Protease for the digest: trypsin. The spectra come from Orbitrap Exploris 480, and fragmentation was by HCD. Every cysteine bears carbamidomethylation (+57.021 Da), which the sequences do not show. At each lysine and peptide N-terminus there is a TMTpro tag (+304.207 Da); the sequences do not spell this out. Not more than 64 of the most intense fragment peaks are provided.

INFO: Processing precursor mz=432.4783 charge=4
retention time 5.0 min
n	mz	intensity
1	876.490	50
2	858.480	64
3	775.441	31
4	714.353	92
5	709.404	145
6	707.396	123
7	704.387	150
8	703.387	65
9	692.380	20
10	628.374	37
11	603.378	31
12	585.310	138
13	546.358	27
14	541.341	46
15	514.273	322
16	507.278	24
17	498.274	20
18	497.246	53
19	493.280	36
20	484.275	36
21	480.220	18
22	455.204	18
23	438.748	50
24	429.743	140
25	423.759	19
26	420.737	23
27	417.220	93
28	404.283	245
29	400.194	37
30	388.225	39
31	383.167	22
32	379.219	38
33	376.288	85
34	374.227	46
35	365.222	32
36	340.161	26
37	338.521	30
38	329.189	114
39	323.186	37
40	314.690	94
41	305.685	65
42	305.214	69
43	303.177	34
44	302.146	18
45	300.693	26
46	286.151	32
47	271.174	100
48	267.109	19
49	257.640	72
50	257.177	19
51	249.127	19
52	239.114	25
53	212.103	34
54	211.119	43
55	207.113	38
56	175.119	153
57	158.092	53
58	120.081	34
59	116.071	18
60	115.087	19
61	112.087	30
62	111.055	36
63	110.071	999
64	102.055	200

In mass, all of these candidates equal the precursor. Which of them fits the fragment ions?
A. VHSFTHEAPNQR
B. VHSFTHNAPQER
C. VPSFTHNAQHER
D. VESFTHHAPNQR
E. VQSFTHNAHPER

Choice A (VHSFTHEAPNQR). The number of matched b and y ions is 18 for A, 13 for B, 2 for C, 7 for D and 2 for E.

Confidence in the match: 0.99
Identified fragments:
| m/z | ion |
|---|---|
| 175.119 | y1 |
| 303.177 | y2 |
| 417.220 | y3 |
| 514.273 | y4 |
| 257.640 | y4^2 |
| 585.310 | y5 |
| 714.353 | y6 |
| 404.283 | b1 |
| 541.341 | b2 |
| 271.174 | b2^2 |
| 628.374 | b3 |
| 314.690 | b3^2 |
| 775.441 | b4 |
| 388.225 | b4^2 |
| 876.490 | b5 |
| 438.748 | b5^2 |
| 507.278 | b6^2 |
| 338.521 | b6^3 |
| 158.092 | y1-NH3 |
| 286.151 | y2-NH3 |
| 400.194 | y3-NH3 |
| 497.246 | y4-NH3 |
| 249.127 | y4-NH3^2 |
| 305.685 | b3-H2O^2 |
| 379.219 | b4-H2O^2 |
| 858.480 | b5-H2O |
| 429.743 | b5-H2O^2 |
| 498.274 | b6-H2O^2 |
| 376.288 | a1 |
| 211.119 | int(TH-CO) |
| 212.103 | int(PN) |
| 239.114 | int(TH) |
| 267.109 | int(HE) |
| 340.161 | int(PNQ) |
| 102.055 | E immonium |
| 110.071 | H immonium |
| 112.087 | R-NH3 immonium |
| 120.081 | F immonium |
| 305.214 | intact tag |